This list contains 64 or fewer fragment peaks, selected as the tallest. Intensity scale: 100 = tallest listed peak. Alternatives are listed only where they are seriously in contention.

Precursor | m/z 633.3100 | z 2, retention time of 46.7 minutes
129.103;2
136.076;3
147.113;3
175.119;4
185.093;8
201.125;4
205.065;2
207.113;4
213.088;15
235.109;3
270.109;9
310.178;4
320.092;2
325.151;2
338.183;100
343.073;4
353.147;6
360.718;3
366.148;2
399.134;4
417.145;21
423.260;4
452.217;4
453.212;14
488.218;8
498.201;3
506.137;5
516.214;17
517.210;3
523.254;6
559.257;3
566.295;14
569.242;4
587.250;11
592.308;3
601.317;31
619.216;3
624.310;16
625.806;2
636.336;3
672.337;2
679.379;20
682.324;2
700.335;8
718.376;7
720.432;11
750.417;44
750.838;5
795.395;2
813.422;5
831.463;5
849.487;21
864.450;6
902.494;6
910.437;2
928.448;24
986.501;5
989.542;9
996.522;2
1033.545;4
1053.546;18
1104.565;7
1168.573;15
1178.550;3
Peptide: PDGM[Oxidation]VALLDYR
Est. probability: 0.90
Also possible: none
Formula: C55H88N14O18S
Calculated monoisotopic mass: 1264.6122 Da
Precursor mass error: -5.3 ppm
Intensity explained: 83%
Cleavages seen: 10 of 10
Taxon: Homo sapiens
Observed mass: 1264.605 Da
Order not shown by the fragments: none
Interpreted peaks:
mz,ion
136.076,imm. Y
175.119,y1
185.093,a2
205.065,internal-GM[Oxidation]
213.088,b2
270.109,b3
320.092,internal-DGM[Oxidation]
338.183,y2
353.147,b4-CH4SO
399.134,b4-H2O
417.145,b4
452.217,b5-CH4SO
453.212,y3
488.218,a5
498.201,b5-H2O
516.214,b5
523.254,b6-CH4SO
559.257,a6
566.295,y4
569.242,b6-H2O
587.250,b6
601.317,prec-CH4SO++
624.310,prec-H2O++
636.336,b7-CH4SO
672.337,a7
679.379,y5
682.324,b7-H2O
700.335,b7
750.417,y6
813.422,b8
849.487,y7
864.450,b9-CH4SO
910.437,b9-H2O
928.448,b9
989.542,y9-CH4SO
996.522,y8
1053.546,y9
1104.565,y10-CH4SO
1168.573,y10

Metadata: Sample: Homo sapiens. MS2 fragmentation method: HCD.